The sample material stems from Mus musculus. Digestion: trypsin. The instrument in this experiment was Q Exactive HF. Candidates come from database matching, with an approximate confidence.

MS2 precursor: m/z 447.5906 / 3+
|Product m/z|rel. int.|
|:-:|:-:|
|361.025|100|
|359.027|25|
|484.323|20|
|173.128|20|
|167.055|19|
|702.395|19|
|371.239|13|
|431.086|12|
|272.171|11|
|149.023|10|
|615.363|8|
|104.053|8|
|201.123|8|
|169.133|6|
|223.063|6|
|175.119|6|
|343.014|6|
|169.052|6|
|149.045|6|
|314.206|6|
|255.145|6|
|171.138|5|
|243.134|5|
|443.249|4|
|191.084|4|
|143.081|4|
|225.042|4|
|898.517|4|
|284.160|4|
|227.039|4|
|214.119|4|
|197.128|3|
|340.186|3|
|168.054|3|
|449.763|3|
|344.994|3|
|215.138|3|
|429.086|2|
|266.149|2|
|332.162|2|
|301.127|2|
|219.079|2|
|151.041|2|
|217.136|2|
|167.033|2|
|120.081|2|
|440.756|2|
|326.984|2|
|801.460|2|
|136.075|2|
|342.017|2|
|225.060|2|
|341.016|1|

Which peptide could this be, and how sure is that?
SLIEPVSMIVPR, 99%

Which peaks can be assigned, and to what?
M immonium 104.053, a_2 173.128, y_1 175.119, b_2 201.123, y_2-17 255.145, PVS-18 internal 266.149, y_2 272.171, PVS internal 284.160, b_3 314.206, SMI internal 332.162, IEP internal 340.186, y_3 371.239, y_8-18(2+) 440.756, b_4 443.249, y_8(2+) 449.763, y_4 484.323, y_5 615.363, y_6 702.395, y_7 801.460, y_8 898.517

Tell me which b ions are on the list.
b2, b3 and b4.

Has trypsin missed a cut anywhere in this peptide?
There are none.

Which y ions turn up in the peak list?
y1, y2, y3, y4, y5, y6, y7 and y8.